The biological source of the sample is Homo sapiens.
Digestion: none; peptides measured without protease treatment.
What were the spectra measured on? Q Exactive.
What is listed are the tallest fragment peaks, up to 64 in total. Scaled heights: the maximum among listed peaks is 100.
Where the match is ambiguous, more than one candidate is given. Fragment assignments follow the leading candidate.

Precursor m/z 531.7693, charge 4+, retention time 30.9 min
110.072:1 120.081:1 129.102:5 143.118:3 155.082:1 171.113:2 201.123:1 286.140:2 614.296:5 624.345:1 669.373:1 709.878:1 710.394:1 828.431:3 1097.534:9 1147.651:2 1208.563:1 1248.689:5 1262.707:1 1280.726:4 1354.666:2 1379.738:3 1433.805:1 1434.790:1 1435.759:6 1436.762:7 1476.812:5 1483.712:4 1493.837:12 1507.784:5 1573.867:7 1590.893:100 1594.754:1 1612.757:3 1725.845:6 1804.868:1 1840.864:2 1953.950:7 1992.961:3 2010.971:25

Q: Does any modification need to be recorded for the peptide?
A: The answer is no.

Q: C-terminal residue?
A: Residue: threonine (T).

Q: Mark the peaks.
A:
ion	m/z
y7	828.431
y10	1097.534
y12	1354.666
y13	1483.712
y14	1612.757
y15	1725.845
y16	1840.864
y16^3+	614.296
y17	1953.950
y18	2010.971
b2	171.113
y11-H2O	1208.563
y14-H2O	1594.754
y18-H2O	1992.961
a2	143.118
int GLD	286.140
immonium H	110.072

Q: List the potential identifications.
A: LGLDLEEKEPGDHERAKST
Estimated confidence: very strong, 99%
Close rivals: none